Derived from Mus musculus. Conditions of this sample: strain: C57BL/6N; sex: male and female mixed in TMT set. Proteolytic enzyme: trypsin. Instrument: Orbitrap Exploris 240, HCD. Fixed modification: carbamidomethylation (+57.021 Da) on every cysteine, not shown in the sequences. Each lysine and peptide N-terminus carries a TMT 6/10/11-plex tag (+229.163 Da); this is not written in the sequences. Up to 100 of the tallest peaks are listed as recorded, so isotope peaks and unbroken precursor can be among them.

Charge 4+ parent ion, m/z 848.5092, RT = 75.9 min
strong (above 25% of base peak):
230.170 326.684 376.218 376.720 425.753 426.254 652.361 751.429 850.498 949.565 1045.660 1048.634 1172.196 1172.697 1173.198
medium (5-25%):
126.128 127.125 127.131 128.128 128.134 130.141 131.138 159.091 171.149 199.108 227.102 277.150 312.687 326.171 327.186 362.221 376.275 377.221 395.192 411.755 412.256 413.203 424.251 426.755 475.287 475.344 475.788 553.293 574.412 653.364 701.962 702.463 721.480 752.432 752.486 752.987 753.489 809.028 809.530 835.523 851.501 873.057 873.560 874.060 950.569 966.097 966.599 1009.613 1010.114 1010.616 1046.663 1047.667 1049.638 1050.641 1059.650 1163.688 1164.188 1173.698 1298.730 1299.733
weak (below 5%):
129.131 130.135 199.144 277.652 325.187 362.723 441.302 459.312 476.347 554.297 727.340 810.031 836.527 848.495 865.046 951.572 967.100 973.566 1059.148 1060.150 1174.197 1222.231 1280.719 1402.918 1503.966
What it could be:
  GHEVVVVVPEVSWQLTKPLNFVVK	high, 99%
Modified residues: only the fixed ones
Calculated mass: 3390.0048 Da
Matched intensity: 93%
Bond coverage: 20 of 23
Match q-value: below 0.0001
Species: Mus musculus
Precursor neutral mass: 3390.008 Da
Residues whose order the peaks leave open: G1-H2, P9-E10, P18-L19
Peaks accounted for: 126.128: reporter; 127.125: reporter; 127.131: reporter; 128.128: reporter; 128.134: reporter; 129.131: reporter; 130.135: reporter; 130.141: reporter; 131.138: reporter; 159.091: immonium W; 171.149: VV-28 internal; 199.108: PE-28 internal; 199.144: VV internal; 227.102: PE internal; 230.170: intact tag; 277.150: b3(2+); 277.652: b3(2+) iso1; 325.187: PLN internal; 326.171: VPE internal; 326.684: b4(2+); 327.186: b4(2+) iso1; 376.218: b5(2+); 376.275: y1; 376.720: b5(2+) iso1; 377.221: b5(2+) iso2; 413.203: PEVS internal; 424.251: b2; 425.753: b6(2+); 426.254: b6(2+) iso1; 426.755: b6(2+) iso2; 441.302: TK-18 internal; 459.312: TK internal; 475.287: b7(2+); 475.344: y2; 475.788: b7(2+) iso1; 476.347: y2 iso1; 553.293: b3; 554.297: b3 iso1; 574.412: y3; 652.361: b4; 653.364: b4 iso1; 701.962: y8(2+); 702.463: y8(2+) iso1; 721.480: y4; 727.340: PEVSWQ internal; 751.429: b5; 752.432: b5 iso1; 752.486: y9(2+); 752.987: y9(2+) iso1; 753.489: y9(2+) iso2; 809.028: y10(2+); 809.530: y10(2+) iso1; 810.031: y10(2+) iso2; 835.523: y5; 836.527: y5 iso1; 850.498: b6; 851.501: b6 iso1; 873.057: y11(2+); 873.560: y11(2+) iso1; 874.060: y11(2+) iso2; 949.565: b7; 950.569: b7 iso1; 951.572: b7 iso2; 966.097: y12(2+); 966.599: y12(2+) iso1; 967.100: y12(2+) iso2; 1009.613: y13(2+); 1010.114: y13(2+) iso1; 1010.616: y13(2+) iso2; 1045.660: y7; 1046.663: y7 iso1; 1047.667: y7 iso2; 1048.634: b8; 1049.638: b8 iso1; 1050.641: b8 iso2; 1059.148: y14(2+); 1059.650: y14(2+) iso1; 1060.150: y14(2+) iso2; 1163.688: y16-17(2+); 1164.188: y16-17(2+) iso1; 1172.196: y16(2+); 1172.697: y16(2+) iso1; 1173.198: y16(2+) iso2; 1173.698: y16(2+) iso3; 1402.918: y8; 1503.966: y9